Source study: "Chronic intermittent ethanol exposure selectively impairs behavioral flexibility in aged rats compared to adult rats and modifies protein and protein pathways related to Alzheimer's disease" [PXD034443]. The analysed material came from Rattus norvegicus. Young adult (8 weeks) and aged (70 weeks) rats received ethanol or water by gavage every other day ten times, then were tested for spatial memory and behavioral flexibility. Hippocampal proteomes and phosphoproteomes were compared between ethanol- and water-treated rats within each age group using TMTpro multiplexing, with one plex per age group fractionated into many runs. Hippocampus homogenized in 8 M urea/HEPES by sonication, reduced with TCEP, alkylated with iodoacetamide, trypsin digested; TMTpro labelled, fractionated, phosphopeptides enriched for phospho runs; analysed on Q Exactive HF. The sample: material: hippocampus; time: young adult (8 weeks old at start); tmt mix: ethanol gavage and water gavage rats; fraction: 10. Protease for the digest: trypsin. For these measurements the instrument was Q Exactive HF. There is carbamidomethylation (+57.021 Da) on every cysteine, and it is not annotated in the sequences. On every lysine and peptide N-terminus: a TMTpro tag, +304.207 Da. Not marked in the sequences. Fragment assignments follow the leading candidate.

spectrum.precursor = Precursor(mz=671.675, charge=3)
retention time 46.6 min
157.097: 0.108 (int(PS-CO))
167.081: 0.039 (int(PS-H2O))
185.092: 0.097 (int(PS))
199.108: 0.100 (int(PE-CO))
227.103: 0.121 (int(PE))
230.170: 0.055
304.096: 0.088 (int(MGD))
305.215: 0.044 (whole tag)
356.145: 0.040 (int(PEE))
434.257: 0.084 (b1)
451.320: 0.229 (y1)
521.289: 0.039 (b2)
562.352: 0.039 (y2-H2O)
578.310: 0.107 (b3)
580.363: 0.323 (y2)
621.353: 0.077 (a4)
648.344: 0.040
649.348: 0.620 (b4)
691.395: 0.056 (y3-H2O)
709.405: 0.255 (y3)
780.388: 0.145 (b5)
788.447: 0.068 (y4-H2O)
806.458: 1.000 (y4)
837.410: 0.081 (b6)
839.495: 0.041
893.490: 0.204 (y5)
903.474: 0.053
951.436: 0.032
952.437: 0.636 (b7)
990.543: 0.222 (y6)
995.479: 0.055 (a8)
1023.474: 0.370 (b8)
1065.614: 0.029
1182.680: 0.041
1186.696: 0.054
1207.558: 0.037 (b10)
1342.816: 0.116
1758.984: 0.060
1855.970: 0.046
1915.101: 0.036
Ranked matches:
1) ESGAMGDAPSPEEK: 99%
Formula: C72[13C]14H139N17[15N]4O31S; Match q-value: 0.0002; Protein match: Tyrosine--tRNA ligase (Yars1, A0ABK0LT71)